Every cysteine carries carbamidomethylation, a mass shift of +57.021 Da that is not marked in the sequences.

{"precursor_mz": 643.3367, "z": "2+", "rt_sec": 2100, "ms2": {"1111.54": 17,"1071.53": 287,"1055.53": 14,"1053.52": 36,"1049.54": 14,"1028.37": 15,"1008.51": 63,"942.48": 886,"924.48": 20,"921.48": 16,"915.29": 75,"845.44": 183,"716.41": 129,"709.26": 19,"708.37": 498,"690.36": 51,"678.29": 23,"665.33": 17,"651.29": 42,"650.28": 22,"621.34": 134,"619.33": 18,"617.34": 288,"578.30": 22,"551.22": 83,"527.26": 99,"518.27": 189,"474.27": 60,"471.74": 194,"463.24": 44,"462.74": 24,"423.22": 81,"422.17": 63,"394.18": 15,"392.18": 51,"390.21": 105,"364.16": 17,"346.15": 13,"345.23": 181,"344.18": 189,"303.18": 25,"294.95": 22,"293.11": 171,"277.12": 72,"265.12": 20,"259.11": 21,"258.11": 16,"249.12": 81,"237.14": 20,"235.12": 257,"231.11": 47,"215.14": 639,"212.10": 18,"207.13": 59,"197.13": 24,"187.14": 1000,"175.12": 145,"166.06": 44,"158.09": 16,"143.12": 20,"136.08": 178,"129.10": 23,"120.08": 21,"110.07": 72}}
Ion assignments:
| m/z | ion |
|---|---|
| 175.12 | y(1) +R |
| 345.23 | y(3) +GL |
| 474.27 | y(4) +Q(+0.98) |
| 621.34 | y(5) +F |
| 708.37 | y(6) +S |
| 845.44 | y(7) +H |
| 423.22 | y(7)(2+) |
| 942.48 | y(8) +P |
| 471.74 | y(8)(2+) |
| 1071.53 | y(9) +E |
| 215.14 | b(2) +TI |
| 344.18 | b(3) +E |
| 578.30 | b(5) +PH |
| 665.33 | b(6) +S |
| 1111.54 | b(10) |
| 158.09 | y(1)-NH3 |
| 690.36 | y(6)-H2O |
| 924.48 | y(8)-H2O |
| 462.74 | y(8)-H2O(2+) |
| 1053.52 | y(9)-H2O |
| 527.26 | y(9)-H2O(2+) |
| 197.13 | b(2)-H2O |
| 187.14 | a(2) |
| 207.13 | int. PH-CO |
| 235.12 | int. PH |
| 249.12 | int. FQ(+0.98)-CO |
| 277.12 | int. FQ(+0.98) |
| 346.15 | int. EPH-H2O |
| 364.16 | int. EPH |
| 110.07 | Imm-H |
| 120.08 | Imm-F |
ID: TIEPHSFQ(+0.98)GLR (fairly confident)
Modified residues: deamidation on Q8; Monoisotopic mass: 1284.6463 Da; Matched intensity: 74%; Bonds covered: 8 of 10; Protein: Leucine-rich repeat and immunoglobulin-like domain-containing nogo receptor-interacting protein 2 (LINGO2, Q7L985); Protein positions: 311-321; Species: Homo sapiens; Stretches of unproven order: T1-I2, G9-L10

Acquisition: Organism: Homo sapiens. Peptides were produced with trypsin as the protease. The fragments were produced by HCD.